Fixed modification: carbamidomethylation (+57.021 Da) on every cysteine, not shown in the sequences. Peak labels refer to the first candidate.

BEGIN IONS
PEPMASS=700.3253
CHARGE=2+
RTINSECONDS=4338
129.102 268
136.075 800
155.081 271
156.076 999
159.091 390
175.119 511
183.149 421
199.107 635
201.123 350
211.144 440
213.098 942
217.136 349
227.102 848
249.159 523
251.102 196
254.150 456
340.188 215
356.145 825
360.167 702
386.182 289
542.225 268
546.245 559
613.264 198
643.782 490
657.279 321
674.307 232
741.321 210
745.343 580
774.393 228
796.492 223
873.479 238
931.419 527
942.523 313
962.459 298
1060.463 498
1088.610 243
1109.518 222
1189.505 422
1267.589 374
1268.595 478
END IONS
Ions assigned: y1 +H 156.076 | y2 +G 213.098 | y3 +F 360.167 | y4 +W 546.245 | y5 +Q 674.307 | y6 +A 745.343 | y7 +W 931.419 | y8 +E 1060.463 | y9 +E 1189.505 | y10²⁺ +P 643.782 | b2 +LP 211.144 | b3 +E 340.188 | y5-NH3 657.279 | a2 183.149 | int. PE-CO 199.107 | int. PE 227.102 | int. PEE 356.145 | int. WAQ 386.182 | int. PEEW 542.225 | int. PEEWA 613.264 | int. PEEWAQ 741.321 | Imm-W 159.091
Possible identities:
1. LPEEWAQWFGH - 99%
Modifications: none
Elemental formula: C68H86N16O17
Precursor error: +0.3 ppm
Backbone bonds with an ion: 10 of 10
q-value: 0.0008
Protein: Heat shock protein beta-1 (HSPB1, A0A6J2EKI0)
Residues: 39-49
Protein's organism: Zalophus californianus
Observed mass: 1398.636 Da
Cleavage: one end was not made by the enzyme
Residues whose order the peaks leave open: none

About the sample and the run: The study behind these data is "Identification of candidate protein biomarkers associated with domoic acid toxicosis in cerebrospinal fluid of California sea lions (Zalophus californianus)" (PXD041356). The sample under study is from Zalophus californianus. Experimental condition: material: cerebrospinal fluid; setting: stranded animals in rehabilitation, collected post-mortem. Cleaved with trypsin. The peptides were measured on Orbitrap Fusion Lumos.